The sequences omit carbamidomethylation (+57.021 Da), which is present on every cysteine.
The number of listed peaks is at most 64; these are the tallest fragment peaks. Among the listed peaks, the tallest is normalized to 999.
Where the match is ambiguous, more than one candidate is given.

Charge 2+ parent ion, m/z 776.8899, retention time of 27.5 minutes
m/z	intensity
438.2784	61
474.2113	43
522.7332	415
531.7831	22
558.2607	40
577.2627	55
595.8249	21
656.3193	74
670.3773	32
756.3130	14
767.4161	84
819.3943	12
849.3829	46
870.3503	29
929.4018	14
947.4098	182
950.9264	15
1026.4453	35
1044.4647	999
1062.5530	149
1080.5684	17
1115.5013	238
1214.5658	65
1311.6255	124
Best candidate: VAAPVAPPSADSAEDR
Est. probability: 90%
Modifications: none | Precursor error: +7.9 ppm | Matched intensity: 84% | From protein: Omega-6 fatty acid desaturase, chloroplastic (FAD6, P46312) | Protein positions: 70-85 | Order not shown by the fragments: V1-A3, P8-D11, S12-R16
Labelled peaks:
438.2784	61	b_5
474.2113	43	y_9 2+
522.7332	415	y_10 2+
531.7831	22	unknown
558.2607	40	y_11 2+
577.2627	55	y_5
595.8249	21	unknown
656.3193	74	y_13 2+
670.3773	32	unknown
756.3130	14	unknown
767.4161	84	unknown
819.3943	12	unknown
849.3829	46	unknown
870.3503	29	unknown
929.4018	14	y_9-H2O
947.4098	182	y_9
950.9264	15	unknown
1026.4453	35	y_10-H2O
1044.4647	999	y_10
1062.5530	149	unknown
1080.5684	17	unknown
1115.5013	238	y_11
1214.5658	65	y_12
1311.6255	124	y_13

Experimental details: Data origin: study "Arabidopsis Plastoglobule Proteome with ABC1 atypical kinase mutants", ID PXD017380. organism=Arabidopsis thaliana. Experimental condition: strain: Col-0; time: 2.5 weeks growth; medium: soil, 16 hour photoperiod. Digestion protease: trypsin. For these measurements the instrument was Q Exactive.